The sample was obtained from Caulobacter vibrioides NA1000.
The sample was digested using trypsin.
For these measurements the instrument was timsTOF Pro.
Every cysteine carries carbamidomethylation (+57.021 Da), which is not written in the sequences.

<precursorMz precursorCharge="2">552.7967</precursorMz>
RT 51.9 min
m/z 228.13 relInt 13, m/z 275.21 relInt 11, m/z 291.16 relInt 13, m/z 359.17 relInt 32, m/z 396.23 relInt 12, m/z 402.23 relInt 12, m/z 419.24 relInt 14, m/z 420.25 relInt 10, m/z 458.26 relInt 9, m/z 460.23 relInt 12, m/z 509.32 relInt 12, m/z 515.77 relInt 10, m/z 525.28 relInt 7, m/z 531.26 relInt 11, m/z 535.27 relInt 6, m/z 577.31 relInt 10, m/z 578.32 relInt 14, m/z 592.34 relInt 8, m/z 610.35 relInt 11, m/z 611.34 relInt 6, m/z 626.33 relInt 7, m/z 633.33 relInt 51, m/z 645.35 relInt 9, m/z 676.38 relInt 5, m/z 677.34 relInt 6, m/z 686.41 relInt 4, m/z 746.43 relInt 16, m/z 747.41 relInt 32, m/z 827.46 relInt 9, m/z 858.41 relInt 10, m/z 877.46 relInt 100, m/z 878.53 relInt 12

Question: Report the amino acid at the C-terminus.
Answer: Arginine (R)

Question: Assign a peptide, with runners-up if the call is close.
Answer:
* NLMIVDLMR - 98%

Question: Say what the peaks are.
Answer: y3 = 419.24 | y5 = 633.33 | y6 = 746.43 | y7 = 877.46 | b2 = 228.13 | b3 = 359.17

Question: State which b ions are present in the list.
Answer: b2 and b3.